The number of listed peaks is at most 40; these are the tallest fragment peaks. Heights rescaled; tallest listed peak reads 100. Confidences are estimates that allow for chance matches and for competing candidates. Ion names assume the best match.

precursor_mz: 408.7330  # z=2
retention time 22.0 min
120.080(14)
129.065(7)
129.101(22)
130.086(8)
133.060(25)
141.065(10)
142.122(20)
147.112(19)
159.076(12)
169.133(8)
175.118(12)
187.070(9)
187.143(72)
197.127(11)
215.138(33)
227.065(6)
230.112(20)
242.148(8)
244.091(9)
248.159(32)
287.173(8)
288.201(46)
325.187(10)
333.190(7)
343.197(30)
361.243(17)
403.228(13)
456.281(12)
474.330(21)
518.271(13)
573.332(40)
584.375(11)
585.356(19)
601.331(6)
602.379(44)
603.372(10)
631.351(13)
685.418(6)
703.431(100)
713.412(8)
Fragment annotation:
y1 +R	175.118
y2 +L	288.201
y3 +D	403.228
b2 +QT	230.112
b3 +I	343.197
b3-H2O	325.187
Possible sequences: {"QTIADLR": "95%"}
Modified residues: none | Calculated monoisotopic mass: 815.4501 Da | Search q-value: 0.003 | Protein match: Rho-associated protein kinase let-502 (let-502, P92199) | Position in protein: 816-822 | Measured neutral mass: 815.451 Da | Order not fixed by the main ion series: Q1-T2

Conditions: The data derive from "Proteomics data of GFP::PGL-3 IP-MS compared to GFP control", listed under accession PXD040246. The biological material was derived from Caenorhabditis elegans. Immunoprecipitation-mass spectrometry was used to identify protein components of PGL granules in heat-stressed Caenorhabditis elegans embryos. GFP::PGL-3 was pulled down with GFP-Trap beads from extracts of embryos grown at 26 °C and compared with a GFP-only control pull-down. Conditions of this sample: material: embryos; treatment: heat stress (26 °C); extract: GFP-Trap immunoprecipitation. Enzyme: trypsin. Instrument and fragmentation method: Orbitrap Exploris 480, HCD.